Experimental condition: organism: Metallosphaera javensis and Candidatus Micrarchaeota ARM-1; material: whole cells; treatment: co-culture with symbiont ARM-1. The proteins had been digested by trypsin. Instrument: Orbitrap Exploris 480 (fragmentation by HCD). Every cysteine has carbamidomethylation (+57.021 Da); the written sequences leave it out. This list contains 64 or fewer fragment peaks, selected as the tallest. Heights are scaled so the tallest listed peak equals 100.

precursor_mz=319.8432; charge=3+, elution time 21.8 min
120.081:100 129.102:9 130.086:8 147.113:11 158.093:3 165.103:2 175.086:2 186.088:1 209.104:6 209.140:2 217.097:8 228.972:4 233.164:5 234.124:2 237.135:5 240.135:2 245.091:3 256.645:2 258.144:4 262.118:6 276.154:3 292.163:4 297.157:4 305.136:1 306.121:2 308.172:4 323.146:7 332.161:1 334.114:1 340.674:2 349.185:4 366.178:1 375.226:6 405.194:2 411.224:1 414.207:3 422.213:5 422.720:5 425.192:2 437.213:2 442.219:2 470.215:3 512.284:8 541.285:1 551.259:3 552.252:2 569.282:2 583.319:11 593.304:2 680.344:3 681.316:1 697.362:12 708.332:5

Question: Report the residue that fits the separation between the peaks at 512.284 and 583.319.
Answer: The gap amounts to 71.035; the matching residue is alanine (A) at residue mass 71.037.

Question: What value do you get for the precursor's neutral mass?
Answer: Multiplying (m/z − 1.00728) by 3 gives a neutral mass of 956.508 Da.

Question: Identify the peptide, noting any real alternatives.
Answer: {"LFNAHVEK": 0.99}

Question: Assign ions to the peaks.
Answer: 120.081 is Imm-F, 129.102 is y1-H2O, 130.086 is y1-NH3, 147.113 is y1, 158.093 is internal-NA-CO, 186.088 is internal-NA, 209.104 is internal-AH, 209.140 is internal-HV-CO, 233.164 is a2, 234.124 is internal-FN-CO, 237.135 is internal-HV, 256.645 is y4++, 258.144 is y2-H2O, 262.118 is internal-FN, 276.154 is y2, 292.163 is y5++, 308.172 is internal-AHV, 323.146 is internal-NAH, 340.674 is y6-NH3++, 349.185 is y6++, 366.178 is internal-HVE, 375.226 is y3, 414.207 is y7-NH3++, 422.213 is internal-NAHV, 422.720 is y7++, 437.213 is internal-AHVE, 470.215 is internal-FNAH, 512.284 is y4, 583.319 is y5, 680.344 is y6-NH3, 697.362 is y6